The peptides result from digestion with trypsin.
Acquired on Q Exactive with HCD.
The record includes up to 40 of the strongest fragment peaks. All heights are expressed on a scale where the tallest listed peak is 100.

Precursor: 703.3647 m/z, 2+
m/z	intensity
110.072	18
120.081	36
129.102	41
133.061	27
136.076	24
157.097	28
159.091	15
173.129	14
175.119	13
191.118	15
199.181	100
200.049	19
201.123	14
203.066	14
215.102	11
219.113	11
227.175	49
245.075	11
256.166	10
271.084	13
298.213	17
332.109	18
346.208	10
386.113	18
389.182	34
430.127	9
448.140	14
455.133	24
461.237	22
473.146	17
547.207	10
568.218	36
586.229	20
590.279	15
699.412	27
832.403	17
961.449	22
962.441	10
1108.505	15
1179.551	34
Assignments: 346.208 = y3 +QAK, 461.237 = y4 +D, 590.279 = y5 +E, 832.403 = y7 +EL, 961.449 = y8 +E, 1108.505 = y9 +F, 1179.551 = y10 +A, 227.175 = b2 +LI, 298.213 = b3 +A, 129.102 = y1-H2O, 201.123 = y2-NH3, 199.181 = a2, 191.118 = internal AF-CO, 219.113 = internal AF, 245.075 = internal ED, 120.081 = imm(F)
Shortlist: {"LIAFEELEDQAK": "almost certain, 99%"}
Modified residues: none; Monoisotopic mass: 1404.7137 Da; Mass error: +0.8 ppm; Explained intensity: 49%; Bonds covered: 7 of 11; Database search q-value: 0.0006; Precursor neutral mass: 1404.715 Da; Stretches of unproven order: E6-L7, Q10-K12